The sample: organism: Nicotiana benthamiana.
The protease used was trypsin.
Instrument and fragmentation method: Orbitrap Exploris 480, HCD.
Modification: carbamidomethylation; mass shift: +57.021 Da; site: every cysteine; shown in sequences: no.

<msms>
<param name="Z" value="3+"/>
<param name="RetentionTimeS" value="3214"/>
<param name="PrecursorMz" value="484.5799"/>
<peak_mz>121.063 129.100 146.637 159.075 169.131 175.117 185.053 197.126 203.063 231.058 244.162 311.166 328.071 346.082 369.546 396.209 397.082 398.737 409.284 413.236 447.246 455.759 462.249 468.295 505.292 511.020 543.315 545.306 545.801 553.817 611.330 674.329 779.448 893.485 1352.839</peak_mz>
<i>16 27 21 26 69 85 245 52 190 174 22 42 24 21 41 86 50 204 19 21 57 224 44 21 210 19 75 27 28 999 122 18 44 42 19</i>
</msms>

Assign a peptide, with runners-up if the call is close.
DDDPVNPRPGTLR
Confidence: high
Runners-up: DDDPVNPRPGTIR [very low]

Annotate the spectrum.
internal GT = 159.075; internal PV-CO = 169.131; y1+ = 175.117; internal PV = 197.126; a2+ = 203.063; b2+ = 231.058; internal PVN = 311.166; b3-H2O+ = 328.071; b3+ = 346.082; y10+++ = 369.546; y7++ = 398.737; y8-NH3++ = 447.246; y8++ = 455.759; y9++ = 505.292; y5+ = 543.315; y10-NH3++ = 545.306; y10++ = 553.817; y11++ = 611.330; y7-NH3+ = 779.448; y8-NH3+ = 893.485